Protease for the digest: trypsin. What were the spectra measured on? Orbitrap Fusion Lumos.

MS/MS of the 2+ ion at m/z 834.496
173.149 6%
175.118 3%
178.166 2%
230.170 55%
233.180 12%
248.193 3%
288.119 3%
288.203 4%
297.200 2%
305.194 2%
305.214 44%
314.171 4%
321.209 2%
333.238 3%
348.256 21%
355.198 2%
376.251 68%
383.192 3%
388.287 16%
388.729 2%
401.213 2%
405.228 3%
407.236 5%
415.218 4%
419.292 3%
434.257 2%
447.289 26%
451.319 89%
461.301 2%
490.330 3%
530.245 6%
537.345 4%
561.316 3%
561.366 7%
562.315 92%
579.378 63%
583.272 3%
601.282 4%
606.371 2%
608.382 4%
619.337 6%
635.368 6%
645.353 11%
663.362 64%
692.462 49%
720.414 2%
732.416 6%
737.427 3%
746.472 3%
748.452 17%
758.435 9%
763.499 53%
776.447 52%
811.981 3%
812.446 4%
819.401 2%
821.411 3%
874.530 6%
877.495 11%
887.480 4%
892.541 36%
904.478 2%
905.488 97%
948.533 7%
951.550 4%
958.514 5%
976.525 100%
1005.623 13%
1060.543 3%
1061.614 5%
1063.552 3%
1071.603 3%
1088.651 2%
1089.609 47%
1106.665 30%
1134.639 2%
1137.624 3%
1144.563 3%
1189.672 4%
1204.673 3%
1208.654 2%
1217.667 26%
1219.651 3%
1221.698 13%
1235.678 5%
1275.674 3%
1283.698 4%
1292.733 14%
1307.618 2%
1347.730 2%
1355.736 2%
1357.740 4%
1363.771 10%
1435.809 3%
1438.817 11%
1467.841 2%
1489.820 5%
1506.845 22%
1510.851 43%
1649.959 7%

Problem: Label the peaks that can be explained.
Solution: 288.12 = int(ADT) | 305.21 = whole tag | 314.17 = int(IEA) | 348.26 = a(1) | 376.25 = b(1) | 415.22 = int(TIEA) | 419.29 = a(2) | 447.29 = b(2) | 451.32 = y(1) | 561.37 = y(2)-H2O | 562.32 = b(3) | 579.38 = y(2) | 635.37 = a(4) | 645.35 = b(4)-H2O | 663.36 = b(4) | 692.46 = y(3) | 746.47 = y(4)-NH3 | 748.45 = a(5) | 758.44 = b(5)-H2O | 763.50 = y(4) | 776.45 = b(5) | 874.53 = y(5)-H2O | 877.50 = a(6) | 887.48 = b(6)-H2O | 892.54 = y(5) | 905.49 = b(6) | 948.53 = a(7) | 958.51 = b(7)-H2O | 976.53 = b(7) | 1005.62 = y(6) | 1061.61 = a(8) | 1071.60 = b(8)-H2O | 1089.61 = b(8) | 1106.67 = y(7) | 1189.67 = a(9) | 1204.67 = y(8)-NH3 | 1217.67 = b(9) | 1221.70 = y(8) | 1292.73 = y(9)

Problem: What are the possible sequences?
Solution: [+304.2071]-AADTIEALQK[+304.2071]
Estimated probability: 99%
Lower-ranked matches: none

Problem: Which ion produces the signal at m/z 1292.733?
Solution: m/z 1292.733 corresponds to y(9), i.e. the last 9 residues (ADTIEALQK), charge 1+.

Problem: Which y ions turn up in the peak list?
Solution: y1, y2, y3, y4, y5, y6, y7, y8 and y9.

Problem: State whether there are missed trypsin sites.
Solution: Missed sites: 0.

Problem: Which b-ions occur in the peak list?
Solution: b1, b2, b3, b4, b5, b6, b7, b8 and b9.